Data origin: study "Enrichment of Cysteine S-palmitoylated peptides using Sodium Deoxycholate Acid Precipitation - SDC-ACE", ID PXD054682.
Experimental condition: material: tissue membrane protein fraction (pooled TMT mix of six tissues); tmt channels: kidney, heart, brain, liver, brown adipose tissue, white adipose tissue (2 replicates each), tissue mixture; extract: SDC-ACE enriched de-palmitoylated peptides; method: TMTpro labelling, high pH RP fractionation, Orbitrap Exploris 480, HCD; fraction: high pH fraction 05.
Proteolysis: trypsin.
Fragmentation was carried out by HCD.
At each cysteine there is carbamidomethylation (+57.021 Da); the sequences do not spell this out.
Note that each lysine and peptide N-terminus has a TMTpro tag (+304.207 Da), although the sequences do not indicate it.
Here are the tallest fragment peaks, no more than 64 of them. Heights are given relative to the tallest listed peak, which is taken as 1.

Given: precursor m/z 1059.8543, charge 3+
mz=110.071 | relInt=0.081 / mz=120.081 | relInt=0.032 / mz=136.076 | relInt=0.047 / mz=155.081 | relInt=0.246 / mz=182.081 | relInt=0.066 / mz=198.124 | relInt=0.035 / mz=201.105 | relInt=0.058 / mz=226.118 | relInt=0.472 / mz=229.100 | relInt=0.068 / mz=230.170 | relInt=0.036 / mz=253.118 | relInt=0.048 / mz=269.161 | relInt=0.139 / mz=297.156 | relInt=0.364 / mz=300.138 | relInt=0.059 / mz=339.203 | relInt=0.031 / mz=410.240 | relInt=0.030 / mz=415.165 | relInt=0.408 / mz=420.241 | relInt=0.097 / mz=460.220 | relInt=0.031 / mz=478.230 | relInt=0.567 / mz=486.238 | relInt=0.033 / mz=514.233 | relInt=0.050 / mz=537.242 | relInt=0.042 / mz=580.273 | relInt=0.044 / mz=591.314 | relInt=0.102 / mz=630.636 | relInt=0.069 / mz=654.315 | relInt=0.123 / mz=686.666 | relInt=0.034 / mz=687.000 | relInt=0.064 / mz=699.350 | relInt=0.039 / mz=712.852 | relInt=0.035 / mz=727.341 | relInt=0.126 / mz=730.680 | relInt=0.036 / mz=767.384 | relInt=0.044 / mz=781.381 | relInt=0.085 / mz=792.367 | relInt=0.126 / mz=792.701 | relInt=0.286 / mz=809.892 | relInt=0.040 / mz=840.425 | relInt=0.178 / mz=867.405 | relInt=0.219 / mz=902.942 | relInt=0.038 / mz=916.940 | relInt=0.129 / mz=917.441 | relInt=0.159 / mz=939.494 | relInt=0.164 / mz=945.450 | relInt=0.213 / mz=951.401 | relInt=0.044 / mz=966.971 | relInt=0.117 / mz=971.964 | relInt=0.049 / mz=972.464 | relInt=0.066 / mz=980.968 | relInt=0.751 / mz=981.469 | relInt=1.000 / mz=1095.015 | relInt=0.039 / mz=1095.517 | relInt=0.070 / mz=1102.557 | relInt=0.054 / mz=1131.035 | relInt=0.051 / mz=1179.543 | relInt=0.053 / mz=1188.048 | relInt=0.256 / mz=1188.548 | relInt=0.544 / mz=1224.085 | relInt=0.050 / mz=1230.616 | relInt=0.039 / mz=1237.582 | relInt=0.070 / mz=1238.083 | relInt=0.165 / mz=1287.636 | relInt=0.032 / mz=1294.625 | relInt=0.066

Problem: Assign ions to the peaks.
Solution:
110.07,immonium H
120.08,immonium F
136.08,immonium Y
155.08,int(PG)
182.08,y1
201.11,int(PM-CO)
226.12,int(GAP)
229.10,int(PM)
253.12,y2
297.16,int(PGAA)
300.14,int(APM)
339.20,int(LPGA)
415.17,int(PMAD)
420.24,b1
478.23,y5
514.23,int(PMADV)
580.27,b2
591.31,y6
699.35,a3
712.85,b9++
727.34,b3
781.38,b10++
809.89,b11++
840.43,b4
867.41,b12++
916.94,b13++
917.44,b13++ iso1
939.49,b5
945.45,b14++
971.96,b15-H2O++
972.46,b15-NH3++
980.97,b15++
981.47,b15++ iso1
1095.02,b17++
1095.52,b17++ iso1
1102.56,b6
1179.54,b19-NH3++
1188.05,b19++
1188.55,b19++ iso1
1230.62,b7
1237.58,b20++
1238.08,b20++ iso1
1287.64,b8

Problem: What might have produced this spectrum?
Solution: DCFIVYQGHHGDVGAPMADVILPGAAY
Chance of being right: 99%

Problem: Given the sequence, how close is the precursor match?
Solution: We calculate m/z 1059.8534, so the error is +0.8 ppm.

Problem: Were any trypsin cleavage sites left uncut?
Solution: Missed cleavages: none.